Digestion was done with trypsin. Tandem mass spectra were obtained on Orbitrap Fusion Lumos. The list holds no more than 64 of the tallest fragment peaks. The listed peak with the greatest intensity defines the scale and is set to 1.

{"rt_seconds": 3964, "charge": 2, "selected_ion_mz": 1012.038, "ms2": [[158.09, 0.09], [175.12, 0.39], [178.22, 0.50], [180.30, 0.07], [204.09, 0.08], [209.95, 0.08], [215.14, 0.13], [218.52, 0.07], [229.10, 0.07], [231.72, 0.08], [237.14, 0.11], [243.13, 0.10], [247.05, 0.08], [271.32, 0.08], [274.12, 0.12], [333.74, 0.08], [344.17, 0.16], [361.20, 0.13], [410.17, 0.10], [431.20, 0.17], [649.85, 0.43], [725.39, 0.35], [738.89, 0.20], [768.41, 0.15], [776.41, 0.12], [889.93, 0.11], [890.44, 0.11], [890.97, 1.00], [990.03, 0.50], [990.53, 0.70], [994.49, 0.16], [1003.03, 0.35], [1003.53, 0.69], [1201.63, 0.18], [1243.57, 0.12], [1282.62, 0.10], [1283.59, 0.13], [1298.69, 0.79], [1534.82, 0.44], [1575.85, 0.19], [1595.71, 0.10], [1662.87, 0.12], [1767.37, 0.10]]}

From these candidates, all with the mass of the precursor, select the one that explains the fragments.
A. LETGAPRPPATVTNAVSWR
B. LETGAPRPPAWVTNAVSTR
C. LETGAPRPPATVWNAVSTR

It is A, LETGAPRPPATVTNAVSWR. Matched b and y fragment ions: 13 for A, 9 for B and 9 for C.

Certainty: 99%
Peaks accounted for: 890.97 = y17++, 1298.69 = y12, 990.53 = b10, 1003.53 = precursor-NH3++, 1534.82 = y14-NH3, 649.85 = y12++, 175.12 = y1, 1003.03 = precursor-H2O++, 725.39 = b7, 738.89 = b15++, 1575.85 = b16, 1201.63 = y11, 431.20 = y3-NH3, 344.17 = y2-NH3, 361.20 = y2, 215.14 = a2, 1662.87 = b17, 274.12 = internal-SW, 776.41 = y14++, 243.13 = b2, 158.09 = y1-NH3